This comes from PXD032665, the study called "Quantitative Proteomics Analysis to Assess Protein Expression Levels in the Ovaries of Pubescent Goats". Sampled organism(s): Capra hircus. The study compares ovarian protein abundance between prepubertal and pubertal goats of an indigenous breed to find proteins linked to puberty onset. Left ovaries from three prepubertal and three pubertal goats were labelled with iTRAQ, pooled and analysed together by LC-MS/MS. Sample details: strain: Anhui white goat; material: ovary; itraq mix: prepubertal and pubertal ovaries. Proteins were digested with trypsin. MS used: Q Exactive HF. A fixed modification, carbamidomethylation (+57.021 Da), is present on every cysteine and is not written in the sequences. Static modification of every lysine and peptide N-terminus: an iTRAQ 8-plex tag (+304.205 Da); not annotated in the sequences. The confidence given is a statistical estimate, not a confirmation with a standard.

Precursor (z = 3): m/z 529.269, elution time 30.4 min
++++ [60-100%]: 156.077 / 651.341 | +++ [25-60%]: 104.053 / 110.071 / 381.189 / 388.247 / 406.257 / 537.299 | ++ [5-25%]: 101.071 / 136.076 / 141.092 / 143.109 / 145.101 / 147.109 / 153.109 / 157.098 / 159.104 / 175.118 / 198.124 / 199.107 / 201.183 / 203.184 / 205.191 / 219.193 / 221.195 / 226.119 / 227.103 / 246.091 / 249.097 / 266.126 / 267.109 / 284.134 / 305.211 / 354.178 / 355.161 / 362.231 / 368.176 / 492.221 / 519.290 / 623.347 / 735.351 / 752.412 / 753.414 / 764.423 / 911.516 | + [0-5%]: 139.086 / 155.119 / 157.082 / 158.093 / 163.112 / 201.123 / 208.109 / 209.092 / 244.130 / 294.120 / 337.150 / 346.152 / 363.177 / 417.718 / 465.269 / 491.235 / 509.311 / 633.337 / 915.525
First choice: TMNISPEQPQH, 99%
Share of listed intensity explained: 71% | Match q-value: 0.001 | Measured neutral mass: 1584.785 Da
Fragment matches: b3 651.34, y1 156.08, y3 381.19, b1 406.26, b2 537.30, imm. H 110.07, imm. M 104.05, int(QP) 226.12, int(PEQ) 355.16, int(PE) 227.10, y2-17 267.11, a3 623.35, int(PE-28) 199.11, y4-17 492.22, y6 735.35, imm. Q 101.07, b2-18 519.29, whole tag 305.21, int(MN) 246.09, y2-18 266.13, y6^2+ 368.18, b4 764.42, int(QPQ) 354.18, int(QP-28) 198.12, y2 284.13, y4-18 491.24, int(PEQ-18) 337.15, int(PE-18) 209.09, a2 509.31, int(IS) 201.12, b3-18 633.34, y3-18 363.18, y1 13C 157.08